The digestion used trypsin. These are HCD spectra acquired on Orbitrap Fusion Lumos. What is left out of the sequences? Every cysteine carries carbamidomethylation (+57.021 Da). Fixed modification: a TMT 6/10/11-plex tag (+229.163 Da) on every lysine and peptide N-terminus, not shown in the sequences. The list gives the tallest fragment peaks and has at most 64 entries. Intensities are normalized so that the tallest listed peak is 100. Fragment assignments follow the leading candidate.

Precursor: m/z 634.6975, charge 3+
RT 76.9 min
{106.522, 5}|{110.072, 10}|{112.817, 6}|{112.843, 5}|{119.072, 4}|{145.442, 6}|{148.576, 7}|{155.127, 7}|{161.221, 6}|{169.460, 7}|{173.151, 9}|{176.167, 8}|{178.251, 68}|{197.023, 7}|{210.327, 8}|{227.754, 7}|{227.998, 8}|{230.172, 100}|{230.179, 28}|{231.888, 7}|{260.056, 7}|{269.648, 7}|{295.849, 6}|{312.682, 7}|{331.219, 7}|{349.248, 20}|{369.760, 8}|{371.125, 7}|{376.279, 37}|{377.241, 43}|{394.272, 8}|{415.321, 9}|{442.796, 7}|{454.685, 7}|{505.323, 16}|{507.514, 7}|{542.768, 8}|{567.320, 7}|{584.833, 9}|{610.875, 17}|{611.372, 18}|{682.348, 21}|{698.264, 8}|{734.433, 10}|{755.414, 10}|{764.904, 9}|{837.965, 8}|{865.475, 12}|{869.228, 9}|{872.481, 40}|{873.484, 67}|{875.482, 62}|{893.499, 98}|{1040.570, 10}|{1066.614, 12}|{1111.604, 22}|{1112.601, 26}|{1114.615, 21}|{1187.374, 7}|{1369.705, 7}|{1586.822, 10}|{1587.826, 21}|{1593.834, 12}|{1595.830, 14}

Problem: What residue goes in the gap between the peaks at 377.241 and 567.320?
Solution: With a residue mass of 190.074, tryptophan (W) with oxidation to kynurenine matches the gap of 190.079.

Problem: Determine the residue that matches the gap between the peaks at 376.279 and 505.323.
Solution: The observed gap, 129.044, agrees with the residue mass of glutamate (E), 129.043.

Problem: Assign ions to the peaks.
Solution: y1 +K = 376.279; y2 +E = 505.323; y4 +TQ = 734.433; y6^2+ +KE = 610.875; b1 +F = 377.241; b2 +W(kyn) = 567.320; b3 +D = 682.348; b5^2+ +KE = 584.833; a1 = 349.248; intact tag = 230.172; y6^2+ isotope = 611.372

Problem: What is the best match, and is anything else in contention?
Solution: FW(kyn)DKETQEK [fairly high, 90%]

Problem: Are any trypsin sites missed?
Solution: 1 altogether: after K4.

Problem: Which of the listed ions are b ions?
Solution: b1, b2, b3 and b5.

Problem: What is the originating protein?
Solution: Phosphoribosylaminoimidazole-succinocarboxamide synthase (purC, B8FP01), residues 200 to 208.